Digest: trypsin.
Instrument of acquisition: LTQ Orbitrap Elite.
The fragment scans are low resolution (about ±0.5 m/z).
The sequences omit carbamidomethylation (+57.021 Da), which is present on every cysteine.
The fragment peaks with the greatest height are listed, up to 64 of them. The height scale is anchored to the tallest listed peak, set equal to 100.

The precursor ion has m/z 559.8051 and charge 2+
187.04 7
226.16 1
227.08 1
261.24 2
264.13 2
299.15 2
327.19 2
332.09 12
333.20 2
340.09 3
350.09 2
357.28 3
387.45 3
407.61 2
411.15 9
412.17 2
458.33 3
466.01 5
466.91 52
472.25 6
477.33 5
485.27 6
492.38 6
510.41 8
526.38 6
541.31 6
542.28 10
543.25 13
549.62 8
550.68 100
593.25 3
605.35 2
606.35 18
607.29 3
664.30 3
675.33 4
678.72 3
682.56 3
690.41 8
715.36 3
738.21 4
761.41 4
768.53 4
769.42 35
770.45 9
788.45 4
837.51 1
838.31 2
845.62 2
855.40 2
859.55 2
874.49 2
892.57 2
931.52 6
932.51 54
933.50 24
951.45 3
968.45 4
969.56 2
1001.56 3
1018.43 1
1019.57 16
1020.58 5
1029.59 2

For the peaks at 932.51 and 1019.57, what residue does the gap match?
Gap 87.06: serine (S), residue mass 87.03.

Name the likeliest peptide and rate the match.
VSYYENVIK[+4.0251]
Confidence in the match: 0.99
Also possible: -

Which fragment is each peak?
parent-H2O++ 550.68, y7 932.51, y7++ 466.91, y6 769.42, y7 iso1 933.50, y5 606.35, y8 1019.57, b3-H2O 332.09, y6 iso1 770.45, y8++ 510.41, b2 187.04, a4 485.27, y4 477.33, y8 iso1 1020.58, b6-H2O 738.21, b8 968.45, y5 iso1 607.29, y8-H2O 1001.56, b8-NH3 951.45, b7-NH3 838.31, b3 350.09, y2 264.13, b8 iso1 969.56, b7 855.40

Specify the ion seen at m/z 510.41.
What appears at m/z 510.41 is y8++, namely the last 8 residues (SYYENVIK), charge 2+.